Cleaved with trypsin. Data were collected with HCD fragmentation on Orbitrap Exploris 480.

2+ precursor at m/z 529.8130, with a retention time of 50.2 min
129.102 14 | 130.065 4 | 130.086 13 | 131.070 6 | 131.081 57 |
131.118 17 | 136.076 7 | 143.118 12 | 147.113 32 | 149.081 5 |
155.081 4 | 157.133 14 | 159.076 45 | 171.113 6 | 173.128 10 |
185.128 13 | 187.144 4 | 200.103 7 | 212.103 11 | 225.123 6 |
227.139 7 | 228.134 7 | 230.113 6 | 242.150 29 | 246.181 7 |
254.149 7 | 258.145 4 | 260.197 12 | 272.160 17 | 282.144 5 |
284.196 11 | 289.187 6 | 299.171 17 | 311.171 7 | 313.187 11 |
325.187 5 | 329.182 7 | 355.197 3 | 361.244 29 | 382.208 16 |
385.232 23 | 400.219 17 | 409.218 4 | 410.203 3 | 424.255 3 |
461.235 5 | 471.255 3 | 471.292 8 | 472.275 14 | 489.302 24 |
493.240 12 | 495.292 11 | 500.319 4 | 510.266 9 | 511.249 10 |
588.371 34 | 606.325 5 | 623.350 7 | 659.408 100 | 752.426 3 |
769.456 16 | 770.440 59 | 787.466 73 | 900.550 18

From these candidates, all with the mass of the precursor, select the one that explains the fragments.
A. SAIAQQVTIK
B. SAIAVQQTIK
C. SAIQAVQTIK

Best fit: C

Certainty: 0.99
Peak identities:
129.102 → y1-H2O
130.086 → y1-NH3
131.081 → a2
143.118 → int AV-CO
147.113 → y1
157.133 → int AI-CO
159.076 → b2
171.113 → int AV
185.128 → int AI
200.103 → int QA
212.103 → int QT-H2O
228.134 → int VQ
230.113 → int QT
242.150 → int IQ
254.149 → b3-H2O
260.197 → y2
272.160 → b3
299.171 → int QAV
311.171 → int VQT-H2O
313.187 → int AIQ
329.182 → int VQT
361.244 → y3
382.208 → b4-H2O
385.232 → y7-H2O^2
400.219 → b4
471.255 → b5
471.292 → y4-H2O
472.275 → y4-NH3
489.302 → y4
588.371 → y5
659.408 → y6
769.456 → y7-H2O
770.440 → y7-NH3
787.466 → y7
900.550 → y8